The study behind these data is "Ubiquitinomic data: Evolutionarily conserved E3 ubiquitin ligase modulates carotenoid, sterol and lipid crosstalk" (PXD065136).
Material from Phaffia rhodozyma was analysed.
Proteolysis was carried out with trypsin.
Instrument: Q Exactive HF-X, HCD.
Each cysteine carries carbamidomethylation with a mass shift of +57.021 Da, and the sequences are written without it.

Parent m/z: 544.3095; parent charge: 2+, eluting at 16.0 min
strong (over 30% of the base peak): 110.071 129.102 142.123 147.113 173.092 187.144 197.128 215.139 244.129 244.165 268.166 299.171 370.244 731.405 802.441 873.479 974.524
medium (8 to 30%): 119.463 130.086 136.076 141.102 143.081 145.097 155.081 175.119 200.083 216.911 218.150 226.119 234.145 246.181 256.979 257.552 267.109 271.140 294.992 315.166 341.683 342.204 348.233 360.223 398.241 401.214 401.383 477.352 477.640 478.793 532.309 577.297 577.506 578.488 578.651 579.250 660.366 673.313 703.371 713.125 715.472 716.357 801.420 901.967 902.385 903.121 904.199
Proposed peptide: ITAAAQSQVAK, probability 99%
Mods: none; Theoretical neutral mass: 1086.6033 Da; Taxon: Phaffia rhodozyma; Stretches of unproven order: S7-V9
Peak identities: 129.10 -> y1-H2O, 130.09 -> y1-NH3, 147.11 -> y1, 187.14 -> a2, 197.13 -> b2-H2O, 215.14 -> b2, 218.15 -> y2, 226.12 -> internal TAA-H2O, 244.13 -> internal TAA, 268.17 -> b3-H2O, 271.14 -> internal AAQ, 299.17 -> internal QVA, 315.17 -> internal SQV, 532.31 -> y5, 660.37 -> y6, 731.41 -> y7, 802.44 -> y8, 873.48 -> y9, 974.52 -> y10